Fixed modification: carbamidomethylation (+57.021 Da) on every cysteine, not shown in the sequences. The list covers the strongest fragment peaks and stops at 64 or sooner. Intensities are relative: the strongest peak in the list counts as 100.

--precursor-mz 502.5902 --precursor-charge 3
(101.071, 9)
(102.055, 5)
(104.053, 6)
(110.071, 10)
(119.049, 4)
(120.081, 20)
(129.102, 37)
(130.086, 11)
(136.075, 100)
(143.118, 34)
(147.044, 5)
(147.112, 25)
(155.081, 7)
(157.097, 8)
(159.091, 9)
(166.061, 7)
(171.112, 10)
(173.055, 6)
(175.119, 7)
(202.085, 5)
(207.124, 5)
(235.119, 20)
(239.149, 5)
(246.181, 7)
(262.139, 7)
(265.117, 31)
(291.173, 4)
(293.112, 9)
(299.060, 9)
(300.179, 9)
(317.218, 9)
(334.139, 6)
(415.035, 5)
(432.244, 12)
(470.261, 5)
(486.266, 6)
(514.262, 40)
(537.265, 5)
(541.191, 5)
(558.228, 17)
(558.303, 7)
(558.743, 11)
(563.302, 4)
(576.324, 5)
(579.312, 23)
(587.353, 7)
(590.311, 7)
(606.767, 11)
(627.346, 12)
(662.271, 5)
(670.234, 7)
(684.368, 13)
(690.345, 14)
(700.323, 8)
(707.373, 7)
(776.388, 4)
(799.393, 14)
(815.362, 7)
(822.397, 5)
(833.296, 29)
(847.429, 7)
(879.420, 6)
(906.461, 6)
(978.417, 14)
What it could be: {"VREELGDQFDAVK": "99%"}
Elemental formula: C65H104N18O23
Calculated mass: 1504.7522 Da
Bonds covered: 9 of 12
Measured neutral mass: 1504.749 Da
Order not shown by the fragments: V1-E4
Fragment annotation:
(101.071, 9) = immonium Q
(102.055, 5) = immonium E
(104.053, 6) = none
(110.071, 10) = none
(119.049, 4) = none
(120.081, 20) = b2-NH3++
(129.102, 37) = y1-H2O
(130.086, 11) = y1-NH3
(136.075, 100) = none
(143.118, 34) = none
(147.044, 5) = none
(147.112, 25) = y1
(155.081, 7) = none
(157.097, 8) = none
(159.091, 9) = none
(166.061, 7) = none
(171.112, 10) = none
(173.055, 6) = none
(175.119, 7) = none
(202.085, 5) = none
(207.124, 5) = none
(235.119, 20) = none
(239.149, 5) = b2-NH3
(246.181, 7) = y2
(262.139, 7) = none
(265.117, 31) = none
(291.173, 4) = none
(293.112, 9) = none
(299.060, 9) = none
(300.179, 9) = none
(317.218, 9) = y3
(334.139, 6) = internal FDA
(415.035, 5) = none
(432.244, 12) = y4
(470.261, 5) = none
(486.266, 6) = a4
(514.262, 40) = b4
(537.265, 5) = none
(541.191, 5) = none
(558.228, 17) = none
(558.303, 7) = none
(558.743, 11) = none
(563.302, 4) = none
(576.324, 5) = none
(579.312, 23) = y5
(587.353, 7) = none
(590.311, 7) = none
(606.767, 11) = none
(627.346, 12) = b5
(662.271, 5) = none
(670.234, 7) = none
(684.368, 13) = b6
(690.345, 14) = y6-NH3
(700.323, 8) = none
(707.373, 7) = y6
(776.388, 4) = none
(799.393, 14) = b7
(815.362, 7) = none
(822.397, 5) = y7
(833.296, 29) = none
(847.429, 7) = none
(879.420, 6) = y8
(906.461, 6) = none
(978.417, 14) = none

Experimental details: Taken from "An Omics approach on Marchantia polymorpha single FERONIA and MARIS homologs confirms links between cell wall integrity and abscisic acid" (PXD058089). The analysed material came from Marchantia polymorpha. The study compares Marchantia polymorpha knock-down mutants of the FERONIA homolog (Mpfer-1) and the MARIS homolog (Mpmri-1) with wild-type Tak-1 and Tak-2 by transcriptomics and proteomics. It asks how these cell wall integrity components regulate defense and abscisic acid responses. Sample conditions: run type: fraction series; material: thallus with rhizoids; pooled conditions: Tak-1, Tak-2, Mpfer-1, Mpmri-1; extract: strong cation exchange fractionation; fraction: SCX fraction 8. Digestion enzyme: trypsin. Tandem mass spectra were obtained on Q Exactive Plus by means of HCD fragmentation.